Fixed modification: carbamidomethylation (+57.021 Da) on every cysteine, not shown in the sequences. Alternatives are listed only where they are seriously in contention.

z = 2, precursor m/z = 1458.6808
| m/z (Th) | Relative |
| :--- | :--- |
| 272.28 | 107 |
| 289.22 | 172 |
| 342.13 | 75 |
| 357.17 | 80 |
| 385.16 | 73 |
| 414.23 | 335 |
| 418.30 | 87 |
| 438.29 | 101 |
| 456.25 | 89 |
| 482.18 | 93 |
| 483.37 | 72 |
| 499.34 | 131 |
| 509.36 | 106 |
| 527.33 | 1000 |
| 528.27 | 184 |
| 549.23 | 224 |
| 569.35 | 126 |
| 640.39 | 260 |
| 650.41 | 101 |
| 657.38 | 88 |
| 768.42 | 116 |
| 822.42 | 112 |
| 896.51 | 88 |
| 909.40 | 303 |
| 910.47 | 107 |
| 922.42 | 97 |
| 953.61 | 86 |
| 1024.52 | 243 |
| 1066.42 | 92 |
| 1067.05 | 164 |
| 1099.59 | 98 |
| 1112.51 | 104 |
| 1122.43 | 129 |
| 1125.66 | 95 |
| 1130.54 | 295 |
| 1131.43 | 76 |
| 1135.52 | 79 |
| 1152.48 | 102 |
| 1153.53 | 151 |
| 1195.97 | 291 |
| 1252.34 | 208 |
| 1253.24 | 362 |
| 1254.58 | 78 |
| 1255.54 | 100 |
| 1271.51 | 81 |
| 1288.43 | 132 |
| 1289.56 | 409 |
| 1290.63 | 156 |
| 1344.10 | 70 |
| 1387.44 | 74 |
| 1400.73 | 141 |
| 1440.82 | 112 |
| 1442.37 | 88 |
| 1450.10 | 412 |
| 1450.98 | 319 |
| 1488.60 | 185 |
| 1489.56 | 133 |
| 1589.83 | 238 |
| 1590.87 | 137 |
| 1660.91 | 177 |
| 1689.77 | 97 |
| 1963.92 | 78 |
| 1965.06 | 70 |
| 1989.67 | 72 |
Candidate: AAAEALIQQGCDVTAQHQDSTATMEAAK (0.99)
Elemental formula: C118H194N36O46S2
Monoisotopic mass: 2915.3389 Da
Bond coverage: 17 of 27
Precursor neutral mass: 2915.347 Da
What each peak is:
* 272.28 = y3-NH3
* 289.22 = y3
* 414.23 = b5
* 418.30 = y4
* 499.34 = a6
* 509.36 = b6-H2O
* 527.33 = b6
* 528.27 = b6 13C
* 549.23 = y5
* 640.39 = b7
* 650.41 = y6
* 768.42 = b8
* 822.42 = y8
* 896.51 = b9
* 909.40 = y9
* 910.47 = y9 13C
* 953.61 = b10
* 1024.52 = y10
* 1135.52 = y11-NH3
* 1152.48 = y11
* 1252.34 = y23++
* 1271.51 = y12-H2O
* 1289.56 = y12
* 1290.63 = y12 13C
* 1400.73 = a14 or y13-NH3
* 1450.10 = p-H2O++
* 1488.60 = y14
* 1489.56 = y14 13C
* 1589.83 = y15
* 1590.87 = y15 13C
* 1963.92 = y18
* 1965.06 = y18 13C

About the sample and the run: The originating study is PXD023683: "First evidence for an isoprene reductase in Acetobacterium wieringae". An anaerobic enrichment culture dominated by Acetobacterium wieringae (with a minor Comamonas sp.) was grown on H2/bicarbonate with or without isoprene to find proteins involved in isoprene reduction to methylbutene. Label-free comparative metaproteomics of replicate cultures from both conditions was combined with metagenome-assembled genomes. enzyme=trypsin. Spectra from Orbitrap Fusion Lumos, fragmentation method HCD. Fragment masses are of low resolution, good to about 0.5 m/z.